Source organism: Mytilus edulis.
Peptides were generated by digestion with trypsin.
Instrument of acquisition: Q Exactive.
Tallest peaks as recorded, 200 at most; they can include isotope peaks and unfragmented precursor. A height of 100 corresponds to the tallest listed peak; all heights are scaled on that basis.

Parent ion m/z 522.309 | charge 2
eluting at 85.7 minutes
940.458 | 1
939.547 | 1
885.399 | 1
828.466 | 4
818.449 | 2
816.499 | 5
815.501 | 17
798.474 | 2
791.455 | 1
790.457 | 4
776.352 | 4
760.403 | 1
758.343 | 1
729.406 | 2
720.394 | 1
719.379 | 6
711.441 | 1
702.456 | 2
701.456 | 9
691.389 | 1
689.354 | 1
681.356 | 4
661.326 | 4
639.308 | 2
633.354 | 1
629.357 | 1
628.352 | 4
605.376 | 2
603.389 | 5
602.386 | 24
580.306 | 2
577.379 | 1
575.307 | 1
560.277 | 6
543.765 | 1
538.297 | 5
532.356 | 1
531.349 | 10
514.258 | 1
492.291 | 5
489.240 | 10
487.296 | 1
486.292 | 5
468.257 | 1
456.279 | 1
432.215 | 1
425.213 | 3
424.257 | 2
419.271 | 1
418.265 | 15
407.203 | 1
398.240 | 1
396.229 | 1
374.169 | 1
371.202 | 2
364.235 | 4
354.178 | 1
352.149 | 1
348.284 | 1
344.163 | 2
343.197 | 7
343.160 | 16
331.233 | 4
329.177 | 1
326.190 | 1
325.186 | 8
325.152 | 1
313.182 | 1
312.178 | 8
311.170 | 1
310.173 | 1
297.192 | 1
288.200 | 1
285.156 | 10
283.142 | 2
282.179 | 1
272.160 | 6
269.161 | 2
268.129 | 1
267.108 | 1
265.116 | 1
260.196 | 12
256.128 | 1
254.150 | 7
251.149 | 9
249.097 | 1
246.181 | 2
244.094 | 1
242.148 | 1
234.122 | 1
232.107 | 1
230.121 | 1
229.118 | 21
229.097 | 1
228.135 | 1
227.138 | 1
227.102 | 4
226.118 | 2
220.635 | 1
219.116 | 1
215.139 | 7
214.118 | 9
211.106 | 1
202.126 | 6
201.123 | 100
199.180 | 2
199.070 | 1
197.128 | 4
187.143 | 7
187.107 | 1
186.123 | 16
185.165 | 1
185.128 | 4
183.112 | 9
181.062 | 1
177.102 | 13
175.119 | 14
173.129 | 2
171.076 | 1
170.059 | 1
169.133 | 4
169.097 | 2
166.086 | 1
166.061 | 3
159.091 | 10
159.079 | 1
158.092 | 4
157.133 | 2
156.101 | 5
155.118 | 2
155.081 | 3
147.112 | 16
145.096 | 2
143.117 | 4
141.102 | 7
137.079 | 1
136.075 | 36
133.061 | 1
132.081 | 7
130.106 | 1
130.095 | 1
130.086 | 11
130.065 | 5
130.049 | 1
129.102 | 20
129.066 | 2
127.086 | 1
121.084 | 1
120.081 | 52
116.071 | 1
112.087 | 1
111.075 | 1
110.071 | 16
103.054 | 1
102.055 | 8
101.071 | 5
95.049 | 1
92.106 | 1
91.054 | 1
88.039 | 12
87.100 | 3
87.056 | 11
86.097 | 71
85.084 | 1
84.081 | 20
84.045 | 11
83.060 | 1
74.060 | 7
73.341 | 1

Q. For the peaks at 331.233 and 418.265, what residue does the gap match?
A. The residue matching the gap of 87.032 is serine (S), residue mass 87.032.

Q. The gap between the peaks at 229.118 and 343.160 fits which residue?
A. A residue mass of 114.043, that of asparagine (N), matches the observed gap of 114.042.

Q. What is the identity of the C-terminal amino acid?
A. The residue is lysine (K).

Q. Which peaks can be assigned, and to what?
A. 147.11 (y1+), 260.20 (y2+), 331.23 (y3+), 418.27 (y4+), 531.35 (y5+), 602.39 (y6+), 701.46 (y7+), 815.50 (y8+), 229.12 (b2+), 343.16 (b3+), 129.10 (y1-H2O+), 130.09 (y1-NH3+), 798.47 (y8-NH3+), 456.28 (y9-NH3++), 211.11 (b2-H2O+), 325.15 (b3-H2O+), 88.04 (a1+), 201.12 (a2+), 157.13 (internal-AI-CO), 185.13 (internal-AI), 186.12 (internal-NV-CO), 214.12 (internal-NV), 228.14 (internal-IN), 254.15 (internal-AIS-H2O), 272.16 (internal-AIS), 285.16 (internal-NVA), 343.20 (internal-AISA), 398.24 (internal-INVA), 84.08 (Imm-K-NH3), 86.10 (Imm-L/I), 87.06 (Imm-N), 85.08 (Imm-K-NH3 isotope), 87.10 (Imm-L/I isotope), 202.13 (a2+ isotope), 230.12 (b2+ isotope), 344.16 (b3+ isotope), 419.27 (y4+ isotope), 532.36 (y5+ isotope), 603.39 (y6+ isotope), 702.46 (y7+ isotope), 816.50 (y8+ isotope)

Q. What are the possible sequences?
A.
1. DINVAISAIK: high
Probable co-eluting peptide: IHLQLWDTAGQER, 3+, precursor 522.94. Ions: 175.12 (y1+), 251.15 (b2+), 364.24 (b3+), 489.24 (y4+), 492.29 (b4+), 560.28 (y5+), 605.38 (b5+), 661.33 (y6+), 776.35 (y7+), 791.46 (b6+)